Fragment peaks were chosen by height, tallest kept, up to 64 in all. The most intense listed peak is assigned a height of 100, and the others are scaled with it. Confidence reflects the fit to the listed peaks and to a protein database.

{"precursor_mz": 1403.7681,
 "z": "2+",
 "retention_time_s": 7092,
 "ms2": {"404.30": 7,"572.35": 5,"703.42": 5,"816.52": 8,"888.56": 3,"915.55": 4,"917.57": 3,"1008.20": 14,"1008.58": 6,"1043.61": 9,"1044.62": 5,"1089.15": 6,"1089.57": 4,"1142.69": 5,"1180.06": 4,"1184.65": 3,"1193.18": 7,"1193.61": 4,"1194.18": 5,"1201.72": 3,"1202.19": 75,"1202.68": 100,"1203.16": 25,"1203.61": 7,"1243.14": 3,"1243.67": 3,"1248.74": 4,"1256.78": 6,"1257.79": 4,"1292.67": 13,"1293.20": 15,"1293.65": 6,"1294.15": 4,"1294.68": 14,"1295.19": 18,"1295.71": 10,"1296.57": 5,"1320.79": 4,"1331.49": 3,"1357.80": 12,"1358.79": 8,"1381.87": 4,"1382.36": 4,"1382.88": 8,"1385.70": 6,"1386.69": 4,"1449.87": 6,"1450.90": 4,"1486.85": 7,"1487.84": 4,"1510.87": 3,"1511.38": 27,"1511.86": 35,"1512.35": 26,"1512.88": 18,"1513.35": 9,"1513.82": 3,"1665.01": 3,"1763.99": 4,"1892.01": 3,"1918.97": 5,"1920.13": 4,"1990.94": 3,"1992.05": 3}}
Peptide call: (itraq8)-VPEEEK(itraq8)ETNVQVLMVLGAGR
Confidence in the match: confident, 99%
Alternatives: none found
PTMs: an iTRAQ 8-plex tag on the N-terminus and an iTRAQ 8-plex tag on K6
Formula: C108[13C]14H208N32[15N]2O38S
Explained intensity: 34%
Cleavages seen: 12 of 19
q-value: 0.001
Residues whose order the peaks leave open: P2-E3, V15-R20
Fragment ions: 572.35 -> y6+; 703.42 -> y7+; 816.52 -> y8+; 915.55 -> y9+; 1043.61 -> y10+; 1142.69 -> y11+; 1256.78 -> y12+; 1357.80 -> y13+; 1486.85 -> y14+; 1089.15 -> y17++; 1202.19 -> y19++; 404.30 -> b1+; 888.56 -> b5+; 1320.79 -> b6+; 1449.87 -> b7+; 1665.01 -> b9+; 1763.99 -> b10+; 1892.01 -> b11+; 1193.18 -> y19-H2O++; 1292.67 -> a6+; 1044.62 -> y10+ isotope; 1257.79 -> y12+ isotope; 1358.79 -> y13+ isotope; 1450.90 -> b7+ isotope; 1487.84 -> y14+ isotope

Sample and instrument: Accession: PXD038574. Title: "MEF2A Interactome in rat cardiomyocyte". The sample was sourced from Rattus norvegicus. Conditions of this sample: strain: Sprague Dawley; material: primary neonatal cardiomyocytes; treatment: anti-Flag immunoprecipitation; medium: DMEM/F12 with 10% fetal bovine serum; mixed conditions: 3 Flag-MEF2A transfected and 3 non-transfected control IPs. Enzyme used for proteolysis: trypsin. The peptide ions were fragmented by CID; the mass spectrometer was Orbitrap Fusion. Expect fragment mass errors of up to 0.5 m/z.